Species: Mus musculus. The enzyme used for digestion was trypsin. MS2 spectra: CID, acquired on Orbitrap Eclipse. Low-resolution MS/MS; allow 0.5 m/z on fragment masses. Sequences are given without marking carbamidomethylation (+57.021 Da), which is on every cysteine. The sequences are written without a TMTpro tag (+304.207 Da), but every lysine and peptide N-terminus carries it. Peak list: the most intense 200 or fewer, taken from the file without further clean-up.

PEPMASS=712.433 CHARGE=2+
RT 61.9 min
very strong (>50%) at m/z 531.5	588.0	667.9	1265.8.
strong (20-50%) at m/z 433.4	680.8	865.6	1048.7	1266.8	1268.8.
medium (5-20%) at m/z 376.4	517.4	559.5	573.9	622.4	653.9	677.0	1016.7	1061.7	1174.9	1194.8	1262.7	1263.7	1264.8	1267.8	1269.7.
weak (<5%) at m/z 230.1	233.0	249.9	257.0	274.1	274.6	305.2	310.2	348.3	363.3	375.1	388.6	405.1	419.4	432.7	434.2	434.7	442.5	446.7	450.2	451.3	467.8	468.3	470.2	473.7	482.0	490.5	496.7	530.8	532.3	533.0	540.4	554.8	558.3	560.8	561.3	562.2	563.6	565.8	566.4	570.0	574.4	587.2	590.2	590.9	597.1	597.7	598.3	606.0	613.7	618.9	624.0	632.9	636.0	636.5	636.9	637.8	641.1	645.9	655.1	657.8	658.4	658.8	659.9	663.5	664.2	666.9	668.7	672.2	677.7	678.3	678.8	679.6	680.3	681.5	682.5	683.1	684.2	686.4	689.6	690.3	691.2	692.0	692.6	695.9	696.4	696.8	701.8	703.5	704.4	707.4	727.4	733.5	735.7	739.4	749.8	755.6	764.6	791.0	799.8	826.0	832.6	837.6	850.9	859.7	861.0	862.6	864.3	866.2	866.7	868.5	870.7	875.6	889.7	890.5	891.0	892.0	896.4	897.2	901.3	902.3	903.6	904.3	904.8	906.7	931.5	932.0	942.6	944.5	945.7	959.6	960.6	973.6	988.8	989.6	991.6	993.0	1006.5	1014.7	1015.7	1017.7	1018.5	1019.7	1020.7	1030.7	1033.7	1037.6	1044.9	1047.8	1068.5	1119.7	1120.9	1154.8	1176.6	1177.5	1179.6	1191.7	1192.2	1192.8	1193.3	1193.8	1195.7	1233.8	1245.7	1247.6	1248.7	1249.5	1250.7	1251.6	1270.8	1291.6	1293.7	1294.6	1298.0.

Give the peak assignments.
363.3 [y3] | 559.5 [y5] | 991.6 [y6] | 1048.7 [y7] | 376.4 [b1] | 433.4 [b2] | 865.6 [b3] | 482.0 [b4²⁺] | 1061.7 [b5] | 531.5 [b5²⁺] | 1174.9 [b6] | 588.0 [b6²⁺] | 667.9 [b7²⁺] | 348.3 [a1] | 837.6 [a3] | 703.5 [precursor-H2O²⁺] | 434.2 [b2 isotope]

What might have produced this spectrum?
AGKPVICA (0.99)